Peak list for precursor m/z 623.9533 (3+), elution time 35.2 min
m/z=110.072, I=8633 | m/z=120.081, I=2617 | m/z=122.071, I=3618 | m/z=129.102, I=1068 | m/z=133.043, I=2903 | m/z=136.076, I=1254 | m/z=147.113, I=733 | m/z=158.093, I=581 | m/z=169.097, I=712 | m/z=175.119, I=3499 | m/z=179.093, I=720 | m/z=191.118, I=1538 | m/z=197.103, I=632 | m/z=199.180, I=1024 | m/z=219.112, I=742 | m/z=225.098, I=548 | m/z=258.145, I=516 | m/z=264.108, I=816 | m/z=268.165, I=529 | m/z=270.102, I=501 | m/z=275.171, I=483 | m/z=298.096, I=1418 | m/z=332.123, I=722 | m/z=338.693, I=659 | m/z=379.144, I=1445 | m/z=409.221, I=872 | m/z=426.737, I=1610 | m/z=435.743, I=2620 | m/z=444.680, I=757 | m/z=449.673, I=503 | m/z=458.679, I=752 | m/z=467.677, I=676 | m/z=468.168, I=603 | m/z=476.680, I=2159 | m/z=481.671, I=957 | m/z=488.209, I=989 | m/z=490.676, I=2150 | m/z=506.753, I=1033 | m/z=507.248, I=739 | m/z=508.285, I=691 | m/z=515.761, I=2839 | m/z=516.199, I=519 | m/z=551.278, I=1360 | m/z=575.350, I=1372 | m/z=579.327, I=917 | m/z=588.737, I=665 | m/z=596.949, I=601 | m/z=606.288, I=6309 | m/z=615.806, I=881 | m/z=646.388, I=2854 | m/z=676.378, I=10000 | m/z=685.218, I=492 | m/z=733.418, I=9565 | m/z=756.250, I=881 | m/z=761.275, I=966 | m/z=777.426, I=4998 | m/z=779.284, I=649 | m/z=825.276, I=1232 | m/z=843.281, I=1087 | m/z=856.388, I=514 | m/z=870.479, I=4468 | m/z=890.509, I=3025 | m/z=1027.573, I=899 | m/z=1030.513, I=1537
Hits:
- [Formyl]-HNNC[Carbamidomethyl]MASHLTPAVYAR | moderate
Observed mass: 1868.838 Da
Annotated peaks:
y1 +R	175.119
y3 +YA	409.221
y4 +V	508.285
y5 +A	579.327
y6 +P	676.378
y6^2	338.693
y7 +T	777.426
y8 +L	890.509
y9 +H	1027.573
b5	685.218
b6 +A	756.250
b7 +S	843.281
b8^2 +H	490.676
y1-17	158.093
b7-18	825.276
b8-18^2	481.671
b10-18^2	588.737
int PAV	268.165
imm. H	110.072
imm. C(cam)	133.043
imm. Y	136.076

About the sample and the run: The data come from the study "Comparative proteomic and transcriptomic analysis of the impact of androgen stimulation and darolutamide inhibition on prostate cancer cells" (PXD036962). The sample comes from Homo sapiens. The proteins had been digested by trypsin. MS2 spectra: HCD, acquired on Q Exactive Plus.